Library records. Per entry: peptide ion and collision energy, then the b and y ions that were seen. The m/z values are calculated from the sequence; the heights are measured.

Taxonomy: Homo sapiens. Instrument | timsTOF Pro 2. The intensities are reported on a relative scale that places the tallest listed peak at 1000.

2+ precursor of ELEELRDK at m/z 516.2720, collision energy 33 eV
372.177: 718 b3
418.241: 973 y3
531.325: 518 y4
660.367: 991 y5
789.410: 1000 y6
885.431: 664 b7
902.494: 409 y7

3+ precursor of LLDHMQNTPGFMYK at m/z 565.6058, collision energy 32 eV
310.176: 685 y2
371.683: 407 y6^2
426.705: 871 b7^2
441.217: 843 y3
477.229: 565 b8^2
479.261: 574 b4
588.285: 83 y4
645.307: 778 y5
738.360: 380 b6
742.359: 1000 y6
852.403: 648 b7

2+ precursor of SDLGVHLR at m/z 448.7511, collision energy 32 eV
288.203: 1000 y2
316.150: 645 b3
425.262: 919 y3
472.240: 497 b5
524.330: 383 y4
581.352: 718 y5
694.436: 510 y6
809.463: 349 y7

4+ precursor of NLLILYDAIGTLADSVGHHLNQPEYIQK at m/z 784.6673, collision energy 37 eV
341.218: 1000 b3
454.302: 504 b4
551.319: 453 y4
567.386: 316 b5
635.333: 632 y10^2
680.361: 350 y5
703.862: 461 y11^2
777.414: 128 y6
845.477: 359 b7
882.937: 684 y15^2
916.514: 461 b8
918.455: 291 y16^2
1019.516: 299 y8
1025.521: 590 y18^2
1029.598: 718 b9
1054.032: 496 y19^2
1132.600: 376 y9
1146.093: 436 y21^2
1187.667: 103 b11
1203.606: 530 y22^2
1269.659: 624 y10
1341.680: 385 y24^2
1463.739: 197 y12

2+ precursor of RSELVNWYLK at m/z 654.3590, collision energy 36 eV
260.197: 497 y2
423.260: 510 y3
486.267: 418 b4
585.336: 569 b5
609.340: 314 y4
699.378: 948 b6
723.382: 412 y5
822.451: 216 y6
885.458: 1000 b7
1048.521: 484 b8
1064.578: 255 y8
1161.605: 301 b9

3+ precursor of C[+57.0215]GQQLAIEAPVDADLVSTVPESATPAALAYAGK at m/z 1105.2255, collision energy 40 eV
346.118: 482 b3
658.298: 917 b6
673.851: 965 y14^2
771.382: 529 b7
817.425: 800 y17^2
900.424: 577 b8
962.531: 494 y10
971.461: 376 b9
1033.568: 235 y11
1068.514: 965 b10
1172.108: 506 y24^2
1272.147: 694 y26^2
1328.689: 577 y27^2
1346.695: 1000 y14
1445.763: 306 y15

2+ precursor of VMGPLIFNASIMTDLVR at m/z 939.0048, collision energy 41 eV
498.274: 884 b5
502.298: 667 y4
611.359: 957 b6
734.387: 348 y6
758.427: 623 b7
847.471: 696 y7
872.470: 957 b8
934.503: 145 y8
1005.540: 565 y9
1030.539: 348 b10
1119.583: 638 y10
1143.623: 652 b11
1266.651: 1000 y11